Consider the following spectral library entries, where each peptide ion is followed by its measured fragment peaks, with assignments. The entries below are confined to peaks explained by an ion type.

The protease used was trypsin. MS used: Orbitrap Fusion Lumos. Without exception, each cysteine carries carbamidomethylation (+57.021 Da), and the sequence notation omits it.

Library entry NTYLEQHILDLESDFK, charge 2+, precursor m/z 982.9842
188.103	23	a2
198.087	21	b2-H2O
216.098	57	b2
223.155	14	int(HI-CO)
229.119	13	int(LD)
251.150	15	int(HI)
294.181	100	y2
342.202	13	int(ILD)
361.151	36	b3-H2O
379.161	52	b3
395.166	27	int(EQH)
409.210	25	y3
479.261	23	int(HILD)
492.245	17	b4
496.240	42	y4
508.251	27	int(LEQH)
625.285	26	y5
738.366	55	y6
853.391	40	y7
858.409	28	a7
886.406	45	b7
966.475	89	y8
999.497	26	b8
1079.559	62	y9
1112.566	19	b9
1216.625	62	y10
1227.604	20	b10
1327.654	19	y11-NH3
1456.702	18	y12-NH3
1473.717	29	y12
Match probability: 0.99